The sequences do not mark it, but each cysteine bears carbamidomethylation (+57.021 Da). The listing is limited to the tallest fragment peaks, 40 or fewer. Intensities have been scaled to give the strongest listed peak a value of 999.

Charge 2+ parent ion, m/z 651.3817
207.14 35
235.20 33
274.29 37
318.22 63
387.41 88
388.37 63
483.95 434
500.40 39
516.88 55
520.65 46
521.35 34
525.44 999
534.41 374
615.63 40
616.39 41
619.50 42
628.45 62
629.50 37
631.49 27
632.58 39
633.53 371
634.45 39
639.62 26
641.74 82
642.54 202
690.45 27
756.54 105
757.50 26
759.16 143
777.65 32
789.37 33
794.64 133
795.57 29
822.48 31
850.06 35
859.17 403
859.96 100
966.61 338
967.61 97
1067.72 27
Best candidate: FSTPIQQLIVR
Probability: 0.99
Chemical formula: C60H100N16O16; Monoisotopic mass: 1300.7503 Da; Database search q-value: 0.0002; Source protein: Actin (CGI_10020997, K1QEQ1); Location: 399-409
Peak assignments: y9-H2O²⁺ at 525.44, y8²⁺ at 483.95, y9²⁺ at 534.41, y8 at 966.61, precursor-H2O²⁺ at 642.54, y6 at 756.54, y8+i at 967.61, y3 at 387.41, b3-H2O at 318.22, y5 at 628.45, y4 at 500.40, y2 at 274.29, a2 at 207.14, b2 at 235.20, y9 at 1067.72, y6+i at 757.50

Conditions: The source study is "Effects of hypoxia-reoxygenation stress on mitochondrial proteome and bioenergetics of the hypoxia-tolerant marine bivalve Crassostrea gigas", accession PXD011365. Species: Magallana gigas. The sample: material: gill mitochondria; extract: phosphoprotein-enriched mitochondrial proteins. Peptides were generated by digestion with trypsin. The fragment scans are low resolution (about ±0.5 m/z).